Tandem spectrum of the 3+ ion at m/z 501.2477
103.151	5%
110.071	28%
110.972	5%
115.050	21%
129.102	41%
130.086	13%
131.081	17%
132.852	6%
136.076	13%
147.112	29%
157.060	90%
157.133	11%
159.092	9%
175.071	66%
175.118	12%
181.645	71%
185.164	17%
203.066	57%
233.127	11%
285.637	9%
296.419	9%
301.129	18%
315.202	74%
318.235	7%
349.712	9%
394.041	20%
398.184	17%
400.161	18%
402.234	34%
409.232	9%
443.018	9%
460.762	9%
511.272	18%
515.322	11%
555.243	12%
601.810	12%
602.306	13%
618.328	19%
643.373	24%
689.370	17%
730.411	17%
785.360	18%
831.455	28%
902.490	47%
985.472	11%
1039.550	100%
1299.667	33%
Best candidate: SDPYHATSGALSPAK, 99%
Mods: none
Elemental formula: C65H100N18O23
Precursor error: +0.3 ppm
Intensity explained: 61%
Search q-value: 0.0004
Protein match: Gap junction alpha-1 protein (GJA1, P17302)
Organism: Homo sapiens
Precursor neutral mass: 1500.721 Da
Residues the ladder does not order: S1-D2, G9-A10, P13-A14
Labelled peaks:
- 110.07: H immonium
- 129.10: y1-H2O
- 130.09: y1-NH3
- 136.08: Y immonium
- 147.11: y1
- 175.07: a2
- 203.07: b2
- 301.13: internal YH
- 315.20: y3
- 398.18: internal PYH
- 402.23: y4
- 511.27: y11-H2O(2+)
- 515.32: y5
- 601.81: y12(2+)
- 602.31: y12(2+)+i
- 643.37: y7
- 730.41: y8
- 831.46: y9
- 902.49: y10
- 1039.55: y11
- 1299.67: y13

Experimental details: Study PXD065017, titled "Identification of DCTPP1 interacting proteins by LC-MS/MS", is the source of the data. Derived from Homo sapiens. Enzyme used for proteolysis: trypsin. Mass spectrometer: Orbitrap Eclipse. Fragment m/z values are singly charged equivalents where a charge could be assigned, and as recorded otherwise.